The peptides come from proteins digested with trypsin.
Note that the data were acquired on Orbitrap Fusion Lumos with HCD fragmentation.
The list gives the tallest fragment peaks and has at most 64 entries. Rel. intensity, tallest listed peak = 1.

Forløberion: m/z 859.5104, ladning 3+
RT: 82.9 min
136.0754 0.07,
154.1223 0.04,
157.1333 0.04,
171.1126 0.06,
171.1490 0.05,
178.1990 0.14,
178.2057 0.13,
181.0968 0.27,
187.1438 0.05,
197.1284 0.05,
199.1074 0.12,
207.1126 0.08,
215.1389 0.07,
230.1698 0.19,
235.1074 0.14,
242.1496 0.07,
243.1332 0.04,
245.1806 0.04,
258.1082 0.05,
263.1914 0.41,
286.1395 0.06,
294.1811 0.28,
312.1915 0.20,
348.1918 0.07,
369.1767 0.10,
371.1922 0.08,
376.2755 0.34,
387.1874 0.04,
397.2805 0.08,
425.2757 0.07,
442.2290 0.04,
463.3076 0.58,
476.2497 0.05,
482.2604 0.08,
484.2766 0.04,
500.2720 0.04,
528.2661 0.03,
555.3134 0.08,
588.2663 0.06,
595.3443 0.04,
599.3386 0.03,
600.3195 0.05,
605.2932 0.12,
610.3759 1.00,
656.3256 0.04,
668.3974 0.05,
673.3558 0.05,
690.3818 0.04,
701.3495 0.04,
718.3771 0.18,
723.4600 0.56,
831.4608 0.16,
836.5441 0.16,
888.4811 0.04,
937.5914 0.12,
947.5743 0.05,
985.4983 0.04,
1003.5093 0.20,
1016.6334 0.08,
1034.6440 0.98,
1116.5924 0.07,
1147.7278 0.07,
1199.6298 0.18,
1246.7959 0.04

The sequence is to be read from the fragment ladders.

A precursor at m/z 859.5104 with charge 3+ means a neutral mass of 2575.509 Da.

y ladder, read from the C-terminal end, beginning with water plus a proton (19.018):
y1 376.2755: +357.2577 = K(+229.16)
y2 463.3076: +87.0321 = S
y3 610.3759: +147.0683 = F
y4 723.4600: +113.0841 = L/I
y5 836.5441: +113.0841 = L/I
y6 937.5914: +101.0473 = T
y7 1034.6440: +97.0526 = P
y8 1147.7278: +113.0838 = L/I
y9 1246.7959: +99.0681 = V
How far from the last y ion to MH+? 1329.72 = residues left unassigned

b series (read from the N-terminus; start 1.007, a proton):
b2 235.1074: +234.1001 = perhaps A + Y, or F + S, or H + P (order unknown)
b3 348.1918: +113.0844 = L/I
b4 476.2497: +128.0579 = Q
b5 605.2932: +129.0435 = E
b6 718.3771: +113.0839 = L/I
b7 831.4608: +113.0837 = L/I
b8 888.4811: +57.0203 = G
b9 1003.5093: +115.0282 = D
b10 1116.5924: +113.0831 = L/I

The complement of y 1246.7959 lies 214.14 from b 1116.5924: perhaps L/I + T (order unknown)

Partial sequence: (234.1001 Da)LQELLGDL(214.14 Da)VLPTLLFSK[TMT6plex]. Any L could be I.

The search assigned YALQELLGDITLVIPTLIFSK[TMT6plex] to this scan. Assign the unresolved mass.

Gap 234.1001 -> YA (234.100)
Gap 214.14 -> TL (214.132)
The whole peptide comes to 2575.508 Da, against 2575.509 measured.

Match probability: 0.99
Ions assigned:
ion	m/z
y3	610.3759
y7	1034.6440
y2	463.3076
y4	723.4600
y1	376.2755
IPT-H2O internal	294.1811
PT-H2O internal	181.0968
b9	1003.5093
IPT internal	312.1915
whole tag	230.1698
b6	718.3771
b11-H2O	1199.6298
y5	836.5441
b7	831.4608
b2	235.1074
b5	605.2932
PT internal	199.1074
y6	937.5914
LQE internal	371.1922
y7-H2O	1016.6334
a2	207.1126
LQ internal	242.1496
IT internal	215.1389
IPTL internal	425.2757
b3	348.1918
y8	1147.7278
b10	1116.5924
Imm-Y	136.0754
LG internal	171.1126
LGD internal	286.1395
b5-NH3	588.2663
b4	476.2497
IT-H2O internal	197.1284
QE internal	258.1082
IT-CO internal	187.1438
LQEL internal	484.2766
ALQE internal	442.2290
a6	690.3818
y9	1246.7959
b9-H2O	985.4983
b6-NH3	701.3495
b8	888.4811
EL internal	243.1332
GDIT internal	387.1874